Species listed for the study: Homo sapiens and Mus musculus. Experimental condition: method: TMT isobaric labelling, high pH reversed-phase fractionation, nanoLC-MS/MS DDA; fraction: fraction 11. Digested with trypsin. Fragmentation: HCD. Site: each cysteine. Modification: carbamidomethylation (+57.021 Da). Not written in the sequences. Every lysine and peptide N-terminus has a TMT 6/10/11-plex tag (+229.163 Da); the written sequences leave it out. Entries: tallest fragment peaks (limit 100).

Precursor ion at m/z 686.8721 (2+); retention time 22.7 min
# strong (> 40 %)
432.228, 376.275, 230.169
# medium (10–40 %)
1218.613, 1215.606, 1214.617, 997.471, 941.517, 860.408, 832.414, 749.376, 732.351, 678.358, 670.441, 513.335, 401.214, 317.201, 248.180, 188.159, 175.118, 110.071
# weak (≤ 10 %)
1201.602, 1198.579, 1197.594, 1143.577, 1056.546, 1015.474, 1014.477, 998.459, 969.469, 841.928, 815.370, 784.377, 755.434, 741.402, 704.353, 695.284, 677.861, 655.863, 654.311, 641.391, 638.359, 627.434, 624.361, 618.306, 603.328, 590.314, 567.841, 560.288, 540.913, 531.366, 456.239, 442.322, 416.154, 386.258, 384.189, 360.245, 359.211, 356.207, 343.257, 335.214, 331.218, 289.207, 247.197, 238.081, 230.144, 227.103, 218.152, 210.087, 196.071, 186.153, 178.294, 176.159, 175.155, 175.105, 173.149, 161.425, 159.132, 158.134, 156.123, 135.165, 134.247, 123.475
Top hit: SDWNQHK
Confidence: 0.99
Monoisotopic mass: 1371.7301 Da; Precursor mass error: -0.3 ppm; Matched intensity: 51%; Precursor neutral mass: 1371.730 Da; Stretches of unproven order: none
Assignments: 110.071 = H immonium | 230.169 = cleaved tag | 289.207 = a1 | 317.201 = b1 | 376.275 = y1 | 416.154 = int DWN | 432.228 = b2 | 513.335 = y2 | 590.314 = a3 | 618.306 = b3 | 624.361 = y3-NH3 | 641.391 = y3 | 677.861 = p-H2O^2+ | 678.358 = p-NH3^2+ | 704.353 = a4 | 732.351 = b4 | 755.434 = y4 | 832.414 = a5 | 860.408 = b5 | 941.517 = y5 | 969.469 = a6 | 997.471 = b6 | 1056.546 = y6